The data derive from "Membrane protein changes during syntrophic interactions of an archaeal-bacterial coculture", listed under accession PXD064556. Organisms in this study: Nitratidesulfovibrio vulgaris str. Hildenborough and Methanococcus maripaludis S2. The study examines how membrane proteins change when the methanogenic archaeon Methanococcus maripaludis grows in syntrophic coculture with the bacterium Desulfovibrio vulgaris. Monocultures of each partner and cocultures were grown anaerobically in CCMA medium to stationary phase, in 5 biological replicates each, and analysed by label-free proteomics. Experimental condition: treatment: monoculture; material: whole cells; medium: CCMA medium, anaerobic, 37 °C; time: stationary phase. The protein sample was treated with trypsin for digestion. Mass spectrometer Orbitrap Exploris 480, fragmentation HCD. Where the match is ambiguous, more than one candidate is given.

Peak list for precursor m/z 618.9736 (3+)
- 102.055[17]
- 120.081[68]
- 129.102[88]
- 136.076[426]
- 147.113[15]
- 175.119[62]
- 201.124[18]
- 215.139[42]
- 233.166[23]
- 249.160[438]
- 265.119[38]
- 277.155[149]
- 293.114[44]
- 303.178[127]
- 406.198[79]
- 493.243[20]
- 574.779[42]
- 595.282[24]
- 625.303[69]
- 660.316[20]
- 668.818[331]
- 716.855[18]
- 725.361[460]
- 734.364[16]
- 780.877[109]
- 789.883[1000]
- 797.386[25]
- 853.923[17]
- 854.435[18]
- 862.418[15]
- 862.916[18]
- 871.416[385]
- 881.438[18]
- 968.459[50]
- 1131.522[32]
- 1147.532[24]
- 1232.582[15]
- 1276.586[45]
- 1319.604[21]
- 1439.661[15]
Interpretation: LYELSTYSFRYEQR 99%
Chemical formula: C85H123N21O26
Calculated monoisotopic mass: 1853.8948 Da
Intensity explained: 91%
Bonds covered: 10 of 13
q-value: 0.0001
Taxon: Methanococcus maripaludis
Precursor neutral mass: 1853.899 Da
Residues whose order the peaks leave open: S8-R10, Y11-E12
Annotation: 175.119 y1 | 303.178 y2 | 595.282 y4 | 493.243 y7²⁺ | 574.779 y8²⁺ | 625.303 y9²⁺ | 668.818 y10²⁺ | 725.361 y11²⁺ | 789.883 y12²⁺ | 871.416 y13²⁺ | 277.155 b2 | 406.198 b3 | 734.364 y5-NH3 | 968.459 y7-NH3 | 1131.522 y8-NH3 | 1232.582 y9-NH3 | 1319.604 y10-NH3 | 716.855 y11-NH3²⁺ | 780.877 y12-H2O²⁺ | 249.160 a2 | 201.124 internal LS | 265.119 internal TY | 293.114 internal YE | 102.055 immonium E | 120.081 immonium F | 136.076 immonium Y